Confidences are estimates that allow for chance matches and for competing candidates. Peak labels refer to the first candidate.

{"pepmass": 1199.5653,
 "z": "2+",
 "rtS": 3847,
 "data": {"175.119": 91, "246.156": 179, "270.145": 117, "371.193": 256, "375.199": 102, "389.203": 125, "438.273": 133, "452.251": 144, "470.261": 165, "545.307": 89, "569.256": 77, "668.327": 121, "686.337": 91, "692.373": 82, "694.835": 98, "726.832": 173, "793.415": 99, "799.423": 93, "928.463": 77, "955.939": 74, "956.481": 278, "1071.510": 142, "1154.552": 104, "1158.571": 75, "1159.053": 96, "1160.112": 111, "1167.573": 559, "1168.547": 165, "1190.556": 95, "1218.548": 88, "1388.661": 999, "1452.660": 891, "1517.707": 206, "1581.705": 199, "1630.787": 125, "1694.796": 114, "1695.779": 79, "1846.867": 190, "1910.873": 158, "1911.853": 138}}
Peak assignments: 175.119 is y1+; 246.156 is y2+; 375.199 is y3+; 545.307 is y5+; 692.373 is y6+; 793.415 is y7+; 956.481 is y8+; 1071.510 is y9+; 1218.548 is y10+; 1452.660 is y12+; 726.832 is y12++; 1581.705 is y13+; 1694.796 is y14+; 1910.873 is y16+; 955.939 is y16++; 389.203 is b4+; 1154.552 is y10-CH4SO+; 1388.661 is y12-CH4SO+; 694.835 is y12-CH4SO++; 1517.707 is y13-CH4SO+; 1630.787 is y14-CH4SO+; 1846.867 is y16-CH4SO+; 270.145 is b3-H2O+; 371.193 is b4-H2O+; 470.261 is b5-H2O+; 686.337 is b7-H2O+; 799.423 is b8-H2O+; 928.463 is b9-H2O+; 1167.573 is p-CH4SO++; 1190.556 is p-H2O++
Suggested sequence: TSVTVSELEPHM(ox)N(deam)YTFAVEAR
How sure: secure
Modifications: oxidation on M12 and deamidation on N13; Theoretical neutral mass: 2397.1158 Da; Intensity explained: 84%; Bond coverage: 14 of 20; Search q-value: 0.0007; Neutral mass: 2397.116 Da; Stretches of unproven order: T1-T4, S6-E7, P10-H11, A17-V18

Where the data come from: The biological material was derived from Cricetulus griseus. Cell surface glycans oxidised with periodate, labelled with biocytin hydrazide; lysis, trypsin digestion, streptavidin capture of glycopeptides, PNGaseF release; nano-LC-ESI-MS/MS on Q Exactive HF-X. Cleavage enzyme: trypsin. The experiment used Q Exactive HF-X as its mass spectrometer.